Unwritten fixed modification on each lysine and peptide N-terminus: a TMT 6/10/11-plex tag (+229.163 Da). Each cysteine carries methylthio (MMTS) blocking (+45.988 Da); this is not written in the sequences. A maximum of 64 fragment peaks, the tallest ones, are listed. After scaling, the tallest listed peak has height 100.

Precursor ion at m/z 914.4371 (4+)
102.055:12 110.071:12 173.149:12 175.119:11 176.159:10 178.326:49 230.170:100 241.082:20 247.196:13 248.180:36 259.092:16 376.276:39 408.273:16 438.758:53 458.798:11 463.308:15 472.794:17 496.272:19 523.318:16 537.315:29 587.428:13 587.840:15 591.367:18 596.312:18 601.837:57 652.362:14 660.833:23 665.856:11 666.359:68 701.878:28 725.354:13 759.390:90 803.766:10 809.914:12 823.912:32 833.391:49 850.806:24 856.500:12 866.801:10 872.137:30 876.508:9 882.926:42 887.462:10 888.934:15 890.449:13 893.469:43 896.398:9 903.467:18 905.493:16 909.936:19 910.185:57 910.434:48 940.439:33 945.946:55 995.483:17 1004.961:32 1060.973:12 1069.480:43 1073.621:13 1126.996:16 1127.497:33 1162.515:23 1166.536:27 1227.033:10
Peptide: KVEEEQ[Deamidated]EADEEDVSEEEAEDREGASK
How sure: 0.99
Molecular formula: C141[13C]12H243N34[15N]3O65; Monoisotopic mass: 3653.7160 Da; Precursor error: +0.9 ppm; Share of listed intensity explained: 72%; Bond coverage: 20 of 25; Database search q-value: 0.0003; Species: Mus musculus; Stretches of unproven order: V2-E3, S14-E15, A18-E19, R21-E22, G23-A24
Fragment assignments: 230.170 tag ion, 759.390 b_9²⁺, 666.359 b_7²⁺, 601.837 b_6²⁺, 910.185 precursor-NH3⁴⁺, 945.946 b_12²⁺, 438.758 y_6²⁺, 833.391 y_13²⁺, 910.434 precursor-NH3⁴⁺ iso1, 1069.480 y_17²⁺, 882.926 y_14²⁺, 376.276 y_1, 940.439 y_15²⁺, 1127.497 y_18²⁺ iso1, 823.912 b_10²⁺, 1004.961 y_16²⁺, 537.315 b_5²⁺, 701.878 b_8²⁺, 660.833 y_10²⁺, 1162.515 y_19²⁺, 241.082 int(EE-H2O), 909.936 precursor-H2O⁴⁺, 496.272 y_7²⁺, 596.312 y_9²⁺, 591.367 y_4, 472.794 b_4²⁺, 995.483 b_13²⁺, 1126.996 y_18²⁺, 259.092 int(EE), 408.273 b_3²⁺, 463.308 y_2, 1073.621 b_5, 587.428 b_1, 725.354 y_11²⁺, 102.055 imm. E, 1060.973 y_17-NH3²⁺, 1227.033 y_20²⁺, 876.508 y_6

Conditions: The biological source of the sample is Mus musculus. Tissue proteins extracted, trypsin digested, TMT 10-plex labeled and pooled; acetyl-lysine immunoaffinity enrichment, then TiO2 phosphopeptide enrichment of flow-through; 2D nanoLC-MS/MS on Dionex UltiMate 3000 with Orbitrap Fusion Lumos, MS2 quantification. Recorded for this sample: strain: C57BL/6J; material: quadriceps muscle; extract: TiO2 phosphopeptide enrichment (acetyl-lysine flow-through); sex: male; mixed groups: young, aged, aged + Corylin, pooled reference. Digestion enzyme: trypsin. MS instrument: Orbitrap Fusion Lumos.